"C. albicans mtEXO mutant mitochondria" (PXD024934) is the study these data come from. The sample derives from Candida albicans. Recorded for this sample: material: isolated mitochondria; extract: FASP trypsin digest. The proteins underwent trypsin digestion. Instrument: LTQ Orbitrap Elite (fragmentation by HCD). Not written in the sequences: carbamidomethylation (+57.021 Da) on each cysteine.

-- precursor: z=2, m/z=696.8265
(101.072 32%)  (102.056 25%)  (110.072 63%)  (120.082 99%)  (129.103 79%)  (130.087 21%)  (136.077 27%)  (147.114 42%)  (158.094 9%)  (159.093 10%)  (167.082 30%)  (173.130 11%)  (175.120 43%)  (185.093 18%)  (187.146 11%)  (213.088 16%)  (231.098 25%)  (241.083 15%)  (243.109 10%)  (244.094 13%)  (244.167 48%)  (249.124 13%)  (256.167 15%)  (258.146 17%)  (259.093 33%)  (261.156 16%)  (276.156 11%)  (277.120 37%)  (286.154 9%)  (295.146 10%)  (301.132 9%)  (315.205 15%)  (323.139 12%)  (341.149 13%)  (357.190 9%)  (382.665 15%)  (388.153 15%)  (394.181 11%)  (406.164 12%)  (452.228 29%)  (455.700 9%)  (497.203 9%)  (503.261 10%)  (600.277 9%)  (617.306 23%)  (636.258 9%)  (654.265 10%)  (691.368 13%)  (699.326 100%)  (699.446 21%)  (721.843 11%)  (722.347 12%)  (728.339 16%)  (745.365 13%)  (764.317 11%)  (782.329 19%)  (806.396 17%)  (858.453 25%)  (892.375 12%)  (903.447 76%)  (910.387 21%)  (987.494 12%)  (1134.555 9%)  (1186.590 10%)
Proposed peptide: EEFELQNNQNK - secure
PTMs: none | Elemental formula: C58H89N17O23 | Calculated monoisotopic mass: 1391.6317 Da | Error: +4.8 ppm | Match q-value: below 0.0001 | Organism: Candida albicans | Stretches of unproven order: N8-Q9
Fragment assignments:
147.114  y1
261.156  y2
503.261  y4
617.306  y5
745.365  y6
858.453  y7
987.494  y8
1134.555  y9
259.093  b2
406.164  b3
129.103  y1-H2O
130.087  y1-NH3
600.277  y5-NH3
728.339  y6-NH3
241.083  b2-H2O
388.153  b3-H2O
102.056  a1
231.098  a2
101.072  imm Q
120.082  imm F